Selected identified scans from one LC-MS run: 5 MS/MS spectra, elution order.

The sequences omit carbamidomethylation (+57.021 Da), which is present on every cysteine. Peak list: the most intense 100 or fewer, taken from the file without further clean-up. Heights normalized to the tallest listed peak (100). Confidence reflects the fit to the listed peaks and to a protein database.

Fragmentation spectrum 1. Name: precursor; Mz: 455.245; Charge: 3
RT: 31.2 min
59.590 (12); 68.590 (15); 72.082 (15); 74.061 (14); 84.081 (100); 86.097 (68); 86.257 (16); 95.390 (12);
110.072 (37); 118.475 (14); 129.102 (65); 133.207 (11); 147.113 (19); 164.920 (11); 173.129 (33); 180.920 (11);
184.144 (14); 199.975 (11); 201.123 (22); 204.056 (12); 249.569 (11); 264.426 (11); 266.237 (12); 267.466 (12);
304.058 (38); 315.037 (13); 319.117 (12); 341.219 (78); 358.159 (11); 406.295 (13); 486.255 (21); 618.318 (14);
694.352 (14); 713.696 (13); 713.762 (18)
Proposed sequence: KLEDLAESHPPK
How sure: 90%
Peak assignments: y1 147.113, y1 2+ 74.061, y3 341.219, y6 694.352, y11 2+ 618.318, b4 486.255, y1-H2O 129.102, int. LED 358.159, imm. K-NH3 84.081, imm. L/I 86.097, imm. H 110.072

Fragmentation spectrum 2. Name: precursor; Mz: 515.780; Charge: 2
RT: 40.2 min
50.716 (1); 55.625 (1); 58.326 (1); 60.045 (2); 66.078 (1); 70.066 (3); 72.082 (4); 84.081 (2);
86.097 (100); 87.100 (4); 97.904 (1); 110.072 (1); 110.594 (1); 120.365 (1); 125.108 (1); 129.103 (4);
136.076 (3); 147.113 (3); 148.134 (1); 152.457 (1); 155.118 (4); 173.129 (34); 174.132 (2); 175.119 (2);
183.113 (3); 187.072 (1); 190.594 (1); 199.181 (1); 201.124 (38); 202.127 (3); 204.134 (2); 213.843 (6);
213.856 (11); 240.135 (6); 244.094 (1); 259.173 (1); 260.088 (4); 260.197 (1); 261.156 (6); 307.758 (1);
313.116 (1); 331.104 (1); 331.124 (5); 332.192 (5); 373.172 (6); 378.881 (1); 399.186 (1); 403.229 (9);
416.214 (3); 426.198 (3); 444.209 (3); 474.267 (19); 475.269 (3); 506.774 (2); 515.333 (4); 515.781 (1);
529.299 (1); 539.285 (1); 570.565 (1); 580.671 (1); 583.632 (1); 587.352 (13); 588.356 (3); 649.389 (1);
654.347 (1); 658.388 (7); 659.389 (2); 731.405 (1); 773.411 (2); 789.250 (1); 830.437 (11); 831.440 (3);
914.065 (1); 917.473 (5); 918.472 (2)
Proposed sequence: LSGDALAAAGGK
How sure: 99%
Peak assignments: y1 147.113, y2 204.134, y3 261.156, y4 332.192, y5 403.229, y6 474.267, y7 587.352, y8 658.388, y9 773.411, y10 830.437, y11 917.473, b2 201.124, b4 373.172, b5 444.209, y1-H2O 129.103, b2-H2O 183.113, b3-H2O 240.135, b5-H2O 426.198, b6-H2O 539.285, a2 173.129, a5 416.214, precursor-H2O 2+ 506.774, precursor 2+ 515.781, int. DA 187.072, int. GDA 244.094, int. SGD 260.088, int. SGDA 331.124, imm. S 60.045, imm. K-NH3 84.081, imm. L/I 86.097, imm. L/I isotope 87.100, a2 isotope 174.132, b2 isotope 202.127, y6 isotope 475.269, y7 isotope 588.356, y8 isotope 659.389, y10 isotope 831.440, y11 isotope 918.472

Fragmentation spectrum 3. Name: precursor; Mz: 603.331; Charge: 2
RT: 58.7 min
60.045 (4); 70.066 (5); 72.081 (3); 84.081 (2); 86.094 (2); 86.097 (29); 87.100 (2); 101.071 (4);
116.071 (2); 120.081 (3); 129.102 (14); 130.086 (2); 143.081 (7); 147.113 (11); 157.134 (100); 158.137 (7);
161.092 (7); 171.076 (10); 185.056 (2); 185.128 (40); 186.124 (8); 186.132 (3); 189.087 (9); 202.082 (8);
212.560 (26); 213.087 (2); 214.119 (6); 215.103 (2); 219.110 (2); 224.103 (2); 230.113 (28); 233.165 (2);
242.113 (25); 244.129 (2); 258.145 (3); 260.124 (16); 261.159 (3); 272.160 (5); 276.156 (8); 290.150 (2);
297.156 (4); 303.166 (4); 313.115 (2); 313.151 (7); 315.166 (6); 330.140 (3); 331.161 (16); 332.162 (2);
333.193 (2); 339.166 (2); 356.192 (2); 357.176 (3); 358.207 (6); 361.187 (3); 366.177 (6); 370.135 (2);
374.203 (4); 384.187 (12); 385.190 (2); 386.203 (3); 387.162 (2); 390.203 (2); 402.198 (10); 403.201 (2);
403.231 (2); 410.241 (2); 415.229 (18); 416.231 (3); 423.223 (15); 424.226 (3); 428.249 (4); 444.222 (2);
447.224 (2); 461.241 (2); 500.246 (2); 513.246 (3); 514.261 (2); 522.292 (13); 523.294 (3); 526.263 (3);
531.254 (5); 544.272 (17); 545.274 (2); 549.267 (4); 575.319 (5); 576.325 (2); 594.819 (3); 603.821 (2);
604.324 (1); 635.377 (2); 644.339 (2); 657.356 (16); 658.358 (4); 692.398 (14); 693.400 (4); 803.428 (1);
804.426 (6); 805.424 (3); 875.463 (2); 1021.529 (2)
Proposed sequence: AISNQGIVFEK
How sure: 99%
Peak assignments: y1 147.113, y2 276.156, y3 423.223, y4 522.292, y5 635.377, y6 692.398, y9 1021.529, b2 185.128, b3 272.160, b4 386.203, b5 514.261, y1-H2O 129.102, y1-NH3 130.086, y2-H2O 258.145, y7-NH3 803.428, a2 157.134, a4 358.207, precursor-NH3 2+ 594.819, int. ISN-H2O 297.156, int. ISN 315.166, int. SNQ 330.140, int. SNQG 387.162, imm. S 60.045, imm. V 72.081, imm. K-NH3 84.081, imm. L/I 86.097, imm. Q 101.071, imm. F 120.081, imm. L/I isotope 87.100, a2 isotope 158.137, b2 isotope 186.132, y3 isotope 424.226, y4 isotope 523.294, y6 isotope 693.400

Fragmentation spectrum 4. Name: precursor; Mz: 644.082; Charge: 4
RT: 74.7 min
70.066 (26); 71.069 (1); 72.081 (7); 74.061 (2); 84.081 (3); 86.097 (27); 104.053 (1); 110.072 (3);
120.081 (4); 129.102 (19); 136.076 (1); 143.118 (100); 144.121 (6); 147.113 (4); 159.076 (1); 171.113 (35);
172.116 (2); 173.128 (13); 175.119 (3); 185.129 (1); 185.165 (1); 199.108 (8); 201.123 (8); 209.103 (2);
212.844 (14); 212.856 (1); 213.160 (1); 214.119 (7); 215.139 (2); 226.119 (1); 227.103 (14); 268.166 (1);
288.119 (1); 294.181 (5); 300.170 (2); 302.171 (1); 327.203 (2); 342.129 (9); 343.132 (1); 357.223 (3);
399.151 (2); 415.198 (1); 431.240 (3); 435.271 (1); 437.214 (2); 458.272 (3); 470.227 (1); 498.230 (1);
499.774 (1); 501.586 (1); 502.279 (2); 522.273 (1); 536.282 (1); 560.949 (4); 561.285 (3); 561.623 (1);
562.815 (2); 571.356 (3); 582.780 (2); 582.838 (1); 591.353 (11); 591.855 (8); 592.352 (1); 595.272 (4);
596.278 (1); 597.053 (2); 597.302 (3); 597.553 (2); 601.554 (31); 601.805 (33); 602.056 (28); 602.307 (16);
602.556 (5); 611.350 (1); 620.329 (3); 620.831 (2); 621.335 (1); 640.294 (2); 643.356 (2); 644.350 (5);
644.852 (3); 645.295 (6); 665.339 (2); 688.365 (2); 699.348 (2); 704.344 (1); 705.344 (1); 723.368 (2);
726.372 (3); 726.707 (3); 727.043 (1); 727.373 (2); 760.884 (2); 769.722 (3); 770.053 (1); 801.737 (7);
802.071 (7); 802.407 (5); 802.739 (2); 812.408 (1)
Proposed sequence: GLPEDGPVKPTQDDKLAFYAHFK
How sure: 99%
Peak assignments: y1 147.113, y1 2+ 74.061, y2 294.181, y3 431.240, y4 502.279, y5 665.339, y6 812.408, y9 2+ 562.815, y10 2+ 620.329, y14 3+ 560.949, y19 3+ 726.372, y21 3+ 801.737, y21 4+ 601.554, b2 171.113, b3 268.166, y1-H2O 129.102, b12-NH3 2+ 601.805, a2 143.118, int. LA 185.129, int. PT 199.108, int. AH 209.103, int. PE 227.103, int. KPT 327.203, int. PED 342.129, int. PEDG 399.151, int. PEDGPV 595.272, imm. P 70.066, imm. V 72.081, imm. K-NH3 84.081, imm. L/I 86.097, imm. H 110.072, imm. F 120.081, imm. Y 136.076, imm. P isotope 71.069, a2 isotope 144.121, b2 isotope 172.116, int. PED isotope 343.132, y14 3+ isotope 561.285, y14 3+ 2nd isotope 561.623, int. PEDGPV isotope 596.278, b12-NH3 2+ isotope 602.307, y10 2+ isotope 620.831, y10 2+ 2nd isotope 621.335, y19 3+ isotope 726.707, y19 3+ 2nd isotope 727.043, y19 3+ 3rd isotope 727.373, y21 3+ isotope 802.071, y21 3+ 2nd isotope 802.407, y21 3+ 3rd isotope 802.739

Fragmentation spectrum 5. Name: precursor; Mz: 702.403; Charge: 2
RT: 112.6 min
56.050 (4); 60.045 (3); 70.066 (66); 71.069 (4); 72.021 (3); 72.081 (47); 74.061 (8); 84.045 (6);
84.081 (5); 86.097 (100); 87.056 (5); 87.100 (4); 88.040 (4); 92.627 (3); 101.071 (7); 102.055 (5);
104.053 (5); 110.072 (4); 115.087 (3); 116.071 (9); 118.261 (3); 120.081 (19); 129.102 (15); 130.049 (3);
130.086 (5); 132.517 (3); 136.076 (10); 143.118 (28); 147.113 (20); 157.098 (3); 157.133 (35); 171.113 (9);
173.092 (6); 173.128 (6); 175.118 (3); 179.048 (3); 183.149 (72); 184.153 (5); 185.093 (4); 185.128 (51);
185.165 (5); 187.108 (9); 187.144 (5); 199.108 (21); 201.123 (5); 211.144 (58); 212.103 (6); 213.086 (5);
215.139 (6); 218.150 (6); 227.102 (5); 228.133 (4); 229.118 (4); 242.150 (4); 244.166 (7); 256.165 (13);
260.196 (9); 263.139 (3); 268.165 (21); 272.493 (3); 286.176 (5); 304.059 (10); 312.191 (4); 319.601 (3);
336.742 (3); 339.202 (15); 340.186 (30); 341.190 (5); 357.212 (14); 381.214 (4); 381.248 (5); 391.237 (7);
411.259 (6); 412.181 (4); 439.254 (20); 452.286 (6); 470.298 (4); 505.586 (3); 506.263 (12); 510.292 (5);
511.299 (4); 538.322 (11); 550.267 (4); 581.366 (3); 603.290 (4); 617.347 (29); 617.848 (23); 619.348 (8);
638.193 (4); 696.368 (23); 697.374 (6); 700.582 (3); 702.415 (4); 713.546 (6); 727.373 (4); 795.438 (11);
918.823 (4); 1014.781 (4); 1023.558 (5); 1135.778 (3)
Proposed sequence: GIPIEVVPFAYAK
How sure: 99%
Peak assignments: y1 147.113, y2 218.150, y3 381.214, y6 696.368, y7 795.438, y9 1023.558, y11 2+ 617.347, b2 171.113, b3 268.165, b4 381.248, b5 510.292, y1-H2O 129.102, y1-NH3 130.086, y2-NH3 201.123, a2 143.118, int. PIE 340.186, int. PIEV 439.254, int. PIEVV 538.322, int. PFAYA 550.267, imm. P 70.066, imm. V 72.081, imm. E-H2O 84.045, imm. K-NH3 84.081, imm. L/I 86.097, imm. E 102.055, imm. F 120.081, imm. Y 136.076, imm. P isotope 71.069, imm. L/I isotope 87.100, int. PIE isotope 341.190, y11 2+ isotope 617.848, y6 isotope 697.374

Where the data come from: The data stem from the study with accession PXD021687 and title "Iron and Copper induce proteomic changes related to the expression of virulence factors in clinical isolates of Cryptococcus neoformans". Species: Cryptococcus neoformans VNI. The sample: strain: clinical isolate 2807 (VNI); material: cytoplasmic protein extract of yeast cells; medium: minimal medium. Protease used: trypsin. The instrument used was Q Exactive HF.